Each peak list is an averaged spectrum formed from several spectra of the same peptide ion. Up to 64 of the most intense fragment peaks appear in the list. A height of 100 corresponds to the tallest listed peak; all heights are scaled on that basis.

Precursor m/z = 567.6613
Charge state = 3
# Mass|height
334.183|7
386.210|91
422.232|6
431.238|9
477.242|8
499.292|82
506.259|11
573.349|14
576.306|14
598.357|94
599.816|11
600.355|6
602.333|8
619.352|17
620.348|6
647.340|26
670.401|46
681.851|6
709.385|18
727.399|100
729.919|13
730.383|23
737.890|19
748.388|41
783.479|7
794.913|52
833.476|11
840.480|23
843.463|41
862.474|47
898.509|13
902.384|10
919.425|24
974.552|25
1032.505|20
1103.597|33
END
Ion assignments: 386.210 = y3 +PNR | 499.292 = y4 +L | 598.357 = y5 +V | 727.399 = y6 +E | 840.480 = y7 +L | 729.919 = y13^2 | 477.242 = b4 | 576.306 = b5 +V | 647.340 = b6 +A | 748.388 = b7 +T | 431.238 = b8^2 +L | 974.552 = b9 +L | 1103.597 = b10 +E | 709.385 = y6-H2O | 730.383 = b7-H2O | 843.463 = b8-H2O | 422.232 = b8-H2O^2 | 619.352 = a6 | 334.183 = int PHV | 506.259 = int PHVAT | 620.348 = a6 isotope
Proposed peptides: {"IEPHVATLLEVLPNR": "99%"}
Intensity explained: 70%; Cleavages seen: 10 of 14

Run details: Taxon: Zea mays. Peptide fragmentation: CID.